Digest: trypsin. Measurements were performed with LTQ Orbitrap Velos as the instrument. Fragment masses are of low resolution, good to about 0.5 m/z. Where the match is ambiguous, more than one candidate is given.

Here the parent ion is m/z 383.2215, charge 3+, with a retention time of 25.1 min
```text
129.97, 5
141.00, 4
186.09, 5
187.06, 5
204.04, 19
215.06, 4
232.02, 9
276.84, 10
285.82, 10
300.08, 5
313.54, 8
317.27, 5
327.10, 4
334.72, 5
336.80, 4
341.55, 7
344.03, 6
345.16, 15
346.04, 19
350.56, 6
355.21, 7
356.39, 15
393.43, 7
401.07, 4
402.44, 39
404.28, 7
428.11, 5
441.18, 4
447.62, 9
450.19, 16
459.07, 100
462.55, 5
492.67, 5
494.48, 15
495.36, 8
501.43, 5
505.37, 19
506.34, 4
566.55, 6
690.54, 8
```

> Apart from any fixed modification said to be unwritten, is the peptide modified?
Yes. Present: carbamidomethylation on C1 and carbamidomethylation on K5.

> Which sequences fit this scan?
  C(cam)AIIK(cam)TSLGK (high, 90%)

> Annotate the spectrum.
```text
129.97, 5 n/a
141.00, 4 n/a
186.09, 5 y2-H2O
187.06, 5 n/a
204.04, 19 y2 or a2
215.06, 4 n/a
232.02, 9 b2
276.84, 10 n/a
285.82, 10 n/a
300.08, 5 n/a
313.54, 8 b5-H2O²⁺ or b5-NH3²⁺
317.27, 5 n/a
327.10, 4 b3-H2O
334.72, 5 n/a
336.80, 4 n/a
341.55, 7 n/a
344.03, 6 n/a
345.16, 15 b3
346.04, 19 y6²⁺
350.56, 6 n/a
355.21, 7 n/a
356.39, 15 n/a
393.43, 7 n/a
401.07, 4 n/a
402.44, 39 y7²⁺
404.28, 7 y4
428.11, 5 n/a
441.18, 4 n/a
447.62, 9 n/a
450.19, 16 y8-H2O²⁺ or y8-NH3²⁺
459.07, 100 y8²⁺
462.55, 5 n/a
492.67, 5 n/a
494.48, 15 y9²⁺
495.36, 8 n/a
501.43, 5 b9²⁺
505.37, 19 y5
506.34, 4 y5 isotope
566.55, 6 n/a
690.54, 8 y6
```